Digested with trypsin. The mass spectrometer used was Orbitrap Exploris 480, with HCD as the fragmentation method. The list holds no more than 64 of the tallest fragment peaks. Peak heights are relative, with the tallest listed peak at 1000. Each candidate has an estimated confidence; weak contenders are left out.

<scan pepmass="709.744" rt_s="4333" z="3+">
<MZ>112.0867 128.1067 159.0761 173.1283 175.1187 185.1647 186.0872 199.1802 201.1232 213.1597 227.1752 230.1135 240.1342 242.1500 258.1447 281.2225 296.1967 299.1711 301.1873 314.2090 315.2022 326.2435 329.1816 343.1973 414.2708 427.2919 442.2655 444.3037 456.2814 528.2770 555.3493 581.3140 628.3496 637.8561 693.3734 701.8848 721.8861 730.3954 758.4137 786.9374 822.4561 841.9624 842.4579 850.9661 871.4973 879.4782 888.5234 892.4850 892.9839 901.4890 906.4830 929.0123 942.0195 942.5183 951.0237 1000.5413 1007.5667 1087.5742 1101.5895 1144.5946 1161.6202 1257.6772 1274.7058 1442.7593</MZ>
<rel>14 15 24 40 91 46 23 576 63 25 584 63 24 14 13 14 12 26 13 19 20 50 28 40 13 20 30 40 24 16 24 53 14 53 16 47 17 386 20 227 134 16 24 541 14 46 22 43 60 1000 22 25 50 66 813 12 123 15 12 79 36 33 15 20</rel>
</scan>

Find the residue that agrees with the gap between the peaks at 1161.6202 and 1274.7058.
The spacing comes out at 113.0856. That corresponds to leucine or isoleucine (L/I), residue mass 113.0841.

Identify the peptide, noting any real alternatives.
ILVTGALGQIGSELTTELRR, 99%

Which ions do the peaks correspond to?
112.0867 R-17 immonium, 159.0761 int. TG, 173.1283 int. VT-28, 175.1187 y1, 185.1647 int. LV-28, 186.0872 int. GQ, 199.1802 a2, 201.1232 int. VT, 213.1597 int. LV, 227.1752 b2, 230.1135 int. TGA, 240.1342 int. VTG-18, 242.1500 int. QI, 258.1447 int. VTG, 296.1967 int. LVT-18, 299.1711 int. LGQ, 314.2090 int. LVT, 326.2435 b3, 329.1816 int. VTGA, 343.1973 int. TGAL, 427.2919 b4, 444.3037 y3, 555.3493 b6, 581.3140 y10^2+, 637.8561 y11^2+, 693.3734 y12-17^2+, 701.8848 y12^2+, 721.8861 y13-17^2+, 730.3954 y13^2+, 758.4137 y6-17, 786.9374 y14^2+, 822.4561 y15^2+, 841.9624 y16-18^2+, 842.4579 y16-17^2+, 850.9661 y16^2+, 871.4973 y7-17, 888.5234 y7, 892.4850 y17-18^2+, 892.9839 y17-17^2+, 901.4890 y17^2+, 942.0195 y18-18^2+, 942.5183 y18-17^2+, 951.0237 y18^2+, 1000.5413 y8-17, 1007.5667 y19^2+, 1087.5742 y9-17, 1144.5946 y10-17, 1161.6202 y10, 1257.6772 y11-17, 1274.7058 y11, 1442.7593 y13-17

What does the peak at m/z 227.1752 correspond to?
The peak at m/z 227.1752 is the ion b2, which here means the first 2 residues (IL), charge 1+.

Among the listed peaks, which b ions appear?
b2, b3, b4 and b6.

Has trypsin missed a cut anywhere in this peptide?
1 left uncut: after R19.

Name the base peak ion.
The ion y17^2+ gives the peak at m/z 901.4890; it corresponds to the last 17 residues (TGALGQIGSELTTELRR), charge 2+.